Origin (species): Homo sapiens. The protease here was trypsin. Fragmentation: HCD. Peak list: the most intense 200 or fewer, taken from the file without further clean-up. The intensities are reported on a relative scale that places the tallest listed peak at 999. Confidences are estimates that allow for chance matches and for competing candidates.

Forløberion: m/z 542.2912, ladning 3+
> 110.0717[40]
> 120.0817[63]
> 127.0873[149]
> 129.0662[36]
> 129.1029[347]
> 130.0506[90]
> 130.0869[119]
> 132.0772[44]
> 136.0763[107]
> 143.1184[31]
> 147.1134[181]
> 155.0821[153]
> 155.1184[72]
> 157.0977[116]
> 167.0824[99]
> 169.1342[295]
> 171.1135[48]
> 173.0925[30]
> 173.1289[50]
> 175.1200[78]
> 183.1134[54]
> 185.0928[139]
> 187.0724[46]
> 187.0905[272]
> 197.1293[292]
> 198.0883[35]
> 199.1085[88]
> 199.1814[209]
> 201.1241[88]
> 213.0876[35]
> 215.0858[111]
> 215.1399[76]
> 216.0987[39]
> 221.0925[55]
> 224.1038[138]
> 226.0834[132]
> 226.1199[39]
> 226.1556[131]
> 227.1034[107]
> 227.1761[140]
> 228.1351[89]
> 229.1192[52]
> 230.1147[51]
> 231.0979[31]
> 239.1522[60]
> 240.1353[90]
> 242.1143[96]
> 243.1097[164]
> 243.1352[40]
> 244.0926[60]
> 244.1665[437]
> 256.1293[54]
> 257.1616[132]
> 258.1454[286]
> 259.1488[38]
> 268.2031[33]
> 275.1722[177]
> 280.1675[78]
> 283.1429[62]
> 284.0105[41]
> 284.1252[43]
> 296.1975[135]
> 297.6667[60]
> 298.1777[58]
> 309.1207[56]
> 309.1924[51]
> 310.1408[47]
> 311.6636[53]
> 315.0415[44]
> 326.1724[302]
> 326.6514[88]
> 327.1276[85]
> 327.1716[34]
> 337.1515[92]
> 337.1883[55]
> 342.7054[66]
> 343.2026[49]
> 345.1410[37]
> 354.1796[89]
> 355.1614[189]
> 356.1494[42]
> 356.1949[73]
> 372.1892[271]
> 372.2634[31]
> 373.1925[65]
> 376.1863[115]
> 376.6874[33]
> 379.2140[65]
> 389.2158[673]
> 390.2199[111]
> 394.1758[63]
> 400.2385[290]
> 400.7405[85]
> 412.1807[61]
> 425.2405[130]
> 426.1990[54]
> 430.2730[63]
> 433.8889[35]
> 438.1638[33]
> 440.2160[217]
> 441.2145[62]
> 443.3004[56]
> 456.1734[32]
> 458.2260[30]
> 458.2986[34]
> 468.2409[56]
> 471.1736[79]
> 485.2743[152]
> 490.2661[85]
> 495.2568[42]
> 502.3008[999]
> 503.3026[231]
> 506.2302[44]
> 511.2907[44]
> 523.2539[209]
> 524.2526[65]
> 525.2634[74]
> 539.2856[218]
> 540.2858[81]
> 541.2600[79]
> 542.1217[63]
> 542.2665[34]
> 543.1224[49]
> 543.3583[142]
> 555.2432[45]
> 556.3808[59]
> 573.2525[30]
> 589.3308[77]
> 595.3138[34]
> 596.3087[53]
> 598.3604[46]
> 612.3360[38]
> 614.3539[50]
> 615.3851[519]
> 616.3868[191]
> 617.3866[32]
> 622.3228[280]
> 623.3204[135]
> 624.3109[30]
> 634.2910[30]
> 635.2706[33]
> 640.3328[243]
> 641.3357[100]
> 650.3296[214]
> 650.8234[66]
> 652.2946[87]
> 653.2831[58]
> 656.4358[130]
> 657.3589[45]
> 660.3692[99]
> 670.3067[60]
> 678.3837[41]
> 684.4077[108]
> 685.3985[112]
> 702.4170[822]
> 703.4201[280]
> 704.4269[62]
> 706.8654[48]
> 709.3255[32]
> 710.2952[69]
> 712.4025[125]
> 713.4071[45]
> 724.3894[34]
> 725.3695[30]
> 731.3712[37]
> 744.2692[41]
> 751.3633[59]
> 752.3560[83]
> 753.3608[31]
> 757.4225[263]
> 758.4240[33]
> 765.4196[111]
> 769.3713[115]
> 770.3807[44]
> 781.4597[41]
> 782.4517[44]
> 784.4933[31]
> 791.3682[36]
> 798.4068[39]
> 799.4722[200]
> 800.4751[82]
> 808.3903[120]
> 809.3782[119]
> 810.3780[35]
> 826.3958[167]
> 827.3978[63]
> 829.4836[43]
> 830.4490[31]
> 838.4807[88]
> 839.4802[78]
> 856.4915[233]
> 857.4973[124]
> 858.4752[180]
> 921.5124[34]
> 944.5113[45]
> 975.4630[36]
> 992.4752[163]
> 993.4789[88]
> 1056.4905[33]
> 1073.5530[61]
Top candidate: VPVENTEGPSLLNQK
How sure: 90%
Also possible: PVVENTEGPSLLNQK 5%
The peaks leave doubt about the order of one residue pair.
Mods: none | Source protein: Solute carrier family 2, facilitated glucose transporter member 12 (SLC2A12, Q8TD20) | Protein positions: 2-16 | Order not shown by the fragments: V1-P2
Ions assigned, taking the likeliest candidate: 147.1134 y1, 275.1722 y2, 389.2158 y3, 502.3008 y4, 615.3851 y5, 702.4170 y6, 799.4722 y7, 400.2385 y7++, 856.4915 y8, 197.1293 b2, 296.1975 b3, 425.2405 b4, 539.2856 b5, 640.3328 b6, 769.3713 b7, 826.3958 b8, 129.1029 y1-H2O, 130.0869 y1-NH3, 257.1616 y2-H2O, 258.1454 y2-NH3, 372.1892 y3-NH3, 485.2743 y4-NH3, 598.3604 y5-NH3, 684.4077 y6-H2O, 342.7054 y6-H2O++, 343.2026 y6-NH3++, 781.4597 y7-H2O, 838.4807 y8-H2O, 622.3228 b6-H2O, 751.3633 b7-H2O, 752.3560 b7-NH3, 808.3903 b8-H2O, 809.3782 b8-NH3, 992.4752 b10-H2O, 169.1342 a2, 268.2031 a3, 511.2907 a5, 612.3360 a6, 798.4068 a8, 127.0873 GP-CO internal, 155.0821 GP internal, 157.0977 PS-CO internal, 167.0824 PS-H2O internal, 173.1289 SL-CO internal, 183.1134 SL-H2O internal, 185.0928 PS internal, 187.0724 EG internal, 198.0883 NT-H2O internal, 199.1814 LL-CO internal, 201.1241 SL internal, 213.0876 TE-H2O internal, 216.0987 NT internal, 224.1038 GPS-H2O internal, 226.0834 EN-H2O internal, 227.1761 LL internal, 228.1351 LN internal, 229.1192 VE internal, 231.0979 TE internal, 242.1143 GPS internal, 243.1097 NQ internal, 244.0926 EN internal, 280.1675 PSL-H2O internal, 284.1252 EGP internal, 298.1777 PSL internal, 326.1724 PVE internal, 345.1410 ENT internal, 356.1949 LNQ internal, 440.2160 PVEN internal, 541.2600 PVENT internal, 670.3067 PVENTE internal, 259.1488 y2-NH3 13C, 373.1925 y3-NH3 13C, 390.2199 y3 13C, 400.7405 y7++ 13C, 503.3026 y4 13C, 540.2858 b5 13C, 542.2665 PVENT internal 13C, 616.3868 y5 13C, 617.3866 y5 13C2, 623.3204 b6-H2O 13C, 641.3357 b6 13C, 703.4201 y6 13C, 704.4269 y6 13C2, 753.3608 b7-NH3 13C, 770.3807 b7 13C, 800.4751 y7 13C, 810.3780 b8-NH3 13C, 827.3978 b8 13C, 839.4802 y8-H2O 13C, 857.4973 y8 13C, 993.4789 b10-H2O 13C